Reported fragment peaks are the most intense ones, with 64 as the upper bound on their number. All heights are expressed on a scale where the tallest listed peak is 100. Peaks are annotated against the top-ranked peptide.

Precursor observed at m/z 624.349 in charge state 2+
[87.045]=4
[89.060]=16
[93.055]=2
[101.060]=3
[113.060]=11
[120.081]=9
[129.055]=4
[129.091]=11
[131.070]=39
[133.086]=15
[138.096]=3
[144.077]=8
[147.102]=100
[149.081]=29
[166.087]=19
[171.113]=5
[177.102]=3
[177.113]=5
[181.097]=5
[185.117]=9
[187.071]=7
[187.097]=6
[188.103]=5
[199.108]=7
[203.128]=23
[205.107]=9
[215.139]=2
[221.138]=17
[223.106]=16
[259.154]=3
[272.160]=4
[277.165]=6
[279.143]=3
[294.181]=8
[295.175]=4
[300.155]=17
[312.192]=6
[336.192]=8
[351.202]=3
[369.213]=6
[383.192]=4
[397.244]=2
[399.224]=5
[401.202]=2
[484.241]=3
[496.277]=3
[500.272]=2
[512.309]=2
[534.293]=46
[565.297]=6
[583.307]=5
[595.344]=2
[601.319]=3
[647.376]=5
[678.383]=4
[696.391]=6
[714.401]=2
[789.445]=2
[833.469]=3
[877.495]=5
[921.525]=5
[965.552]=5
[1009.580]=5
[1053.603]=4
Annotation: y1 at 166.087, y2 at 223.106, y3 at 336.192, y5 at 534.293, y6 at 647.376, b2 at 187.071, b3 at 300.155, b4 at 399.224, b5 at 500.272, b6 at 601.319, b7 at 714.401, b6-18 at 583.307, b7-18 at 696.391, a3 at 272.160, int TIP-18 at 294.181, int TIP at 312.192, int PTIG at 369.213, imm. F at 120.081
Sequences that fit:
- GEIVTTIPTIGF (almost certain, 99%)
Modifications: none | Precursor neutral mass: 1246.683 Da | Residues the ladder does not order: G1-E2, P8-T9

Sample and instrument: Taxon: Homo sapiens. Conditions of this sample: strain: HMy2.C1R transfected with HLA-B*40:02; material: B lymphoblastoid cells; extract: HLA class I-bound peptides (W6/32 immunoaffinity, acid elution). The peptides were not produced by a protease digestion step. For these measurements the instrument was Q Exactive and fragmentation was done by HCD.